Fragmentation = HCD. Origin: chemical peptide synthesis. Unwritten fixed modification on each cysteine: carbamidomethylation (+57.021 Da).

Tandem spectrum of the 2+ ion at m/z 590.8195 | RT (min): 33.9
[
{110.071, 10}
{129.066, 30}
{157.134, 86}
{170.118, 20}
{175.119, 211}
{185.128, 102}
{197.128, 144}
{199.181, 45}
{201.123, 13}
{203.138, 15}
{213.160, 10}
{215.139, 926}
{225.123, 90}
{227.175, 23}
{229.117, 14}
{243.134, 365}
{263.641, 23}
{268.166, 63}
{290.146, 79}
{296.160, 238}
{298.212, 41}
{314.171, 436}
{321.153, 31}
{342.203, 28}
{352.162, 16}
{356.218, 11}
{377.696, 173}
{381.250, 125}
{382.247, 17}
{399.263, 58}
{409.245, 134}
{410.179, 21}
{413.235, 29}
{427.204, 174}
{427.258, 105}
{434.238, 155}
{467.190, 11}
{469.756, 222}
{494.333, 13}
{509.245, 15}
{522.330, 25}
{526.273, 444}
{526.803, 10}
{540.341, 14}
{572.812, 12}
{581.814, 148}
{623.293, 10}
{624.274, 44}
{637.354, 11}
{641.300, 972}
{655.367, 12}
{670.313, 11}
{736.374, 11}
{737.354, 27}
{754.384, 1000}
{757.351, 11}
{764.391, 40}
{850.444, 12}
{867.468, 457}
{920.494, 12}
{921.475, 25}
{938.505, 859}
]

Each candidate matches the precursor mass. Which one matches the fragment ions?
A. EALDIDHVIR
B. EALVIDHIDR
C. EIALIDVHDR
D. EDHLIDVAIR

Option: C; peptide: EIALIDVHDR. Ion types: b and y; matched: 4 for A, 6 for B, 17 for C and 1 for D.

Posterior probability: 0.99
Marked peaks:
175.119,y1 +R
290.146,y2 +D
427.204,y3 +H
526.273,y4 +V
641.300,y5 +D
321.153,y5²⁺
754.384,y6 +I
377.696,y6²⁺
867.468,y7 +L
434.238,y7²⁺
938.505,y8 +A
469.756,y8²⁺
243.134,b2 +EI
314.171,b3 +A
427.258,b4 +L
540.341,b5 +I
655.367,b6 +D
410.179,y3-NH3
509.245,y4-NH3
623.293,y5-H2O
624.274,y5-NH3
736.374,y6-H2O
737.354,y6-NH3
850.444,y7-NH3
920.494,y8-H2O
921.475,y8-NH3
225.123,b2-H2O
296.160,b3-H2O
409.245,b4-H2O
522.330,b5-H2O
637.354,b6-H2O
215.139,a2
399.263,a4
581.814,precursor-H2O²⁺
157.134,internal-IA-CO
185.128,internal-IA
199.181,internal-LI-CO
201.123,internal-ID-CO
227.175,internal-LI
229.117,internal-ID
298.212,internal-IAL
342.203,internal-LID
352.162,internal-DVH
467.190,internal-DVHD
110.071,immonium H